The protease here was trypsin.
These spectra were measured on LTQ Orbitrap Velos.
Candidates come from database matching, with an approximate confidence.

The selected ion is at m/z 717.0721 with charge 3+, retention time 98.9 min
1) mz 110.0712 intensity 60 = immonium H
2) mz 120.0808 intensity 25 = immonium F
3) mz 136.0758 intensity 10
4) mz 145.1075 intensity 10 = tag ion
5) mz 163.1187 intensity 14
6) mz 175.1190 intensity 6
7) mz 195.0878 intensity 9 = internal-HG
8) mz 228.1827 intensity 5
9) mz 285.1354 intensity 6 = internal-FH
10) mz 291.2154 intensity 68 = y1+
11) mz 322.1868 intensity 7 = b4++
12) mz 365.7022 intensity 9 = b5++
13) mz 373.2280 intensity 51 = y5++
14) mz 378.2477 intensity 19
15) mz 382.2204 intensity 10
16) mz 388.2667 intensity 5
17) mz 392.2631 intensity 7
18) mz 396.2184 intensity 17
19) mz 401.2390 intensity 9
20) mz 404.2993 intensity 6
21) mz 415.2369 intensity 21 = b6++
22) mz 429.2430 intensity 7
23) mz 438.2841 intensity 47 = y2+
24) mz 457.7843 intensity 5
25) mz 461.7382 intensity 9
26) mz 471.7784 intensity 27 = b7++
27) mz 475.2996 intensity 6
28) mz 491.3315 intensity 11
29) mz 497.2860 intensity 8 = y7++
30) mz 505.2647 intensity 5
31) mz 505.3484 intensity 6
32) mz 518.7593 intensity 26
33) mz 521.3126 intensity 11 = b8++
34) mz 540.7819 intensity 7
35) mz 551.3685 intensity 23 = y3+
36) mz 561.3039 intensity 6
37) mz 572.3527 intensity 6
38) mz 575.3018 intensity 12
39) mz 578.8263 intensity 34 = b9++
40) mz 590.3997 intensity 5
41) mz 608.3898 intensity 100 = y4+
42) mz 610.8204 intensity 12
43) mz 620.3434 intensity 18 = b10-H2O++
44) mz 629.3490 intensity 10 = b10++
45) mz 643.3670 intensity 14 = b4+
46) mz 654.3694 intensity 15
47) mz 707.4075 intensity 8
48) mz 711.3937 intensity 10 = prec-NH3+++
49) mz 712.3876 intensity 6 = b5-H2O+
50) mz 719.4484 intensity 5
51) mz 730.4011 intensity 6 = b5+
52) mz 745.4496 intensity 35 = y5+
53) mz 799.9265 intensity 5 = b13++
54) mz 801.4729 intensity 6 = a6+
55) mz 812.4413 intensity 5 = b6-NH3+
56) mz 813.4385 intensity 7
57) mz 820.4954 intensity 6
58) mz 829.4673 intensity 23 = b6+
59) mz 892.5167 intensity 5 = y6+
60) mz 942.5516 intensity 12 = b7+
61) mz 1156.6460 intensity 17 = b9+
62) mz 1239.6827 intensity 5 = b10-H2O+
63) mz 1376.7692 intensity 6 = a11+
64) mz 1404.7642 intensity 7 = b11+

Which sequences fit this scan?
(+144.10)-LRNDSVIVDTFHGLFK(+144.10) (confidence 0.99)

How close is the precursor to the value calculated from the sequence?
Since the calculated m/z is 717.0718, the error works out to +0.4 ppm.

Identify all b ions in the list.
b4, b5, b6, b7, b8, b9, b10, b11 and b13.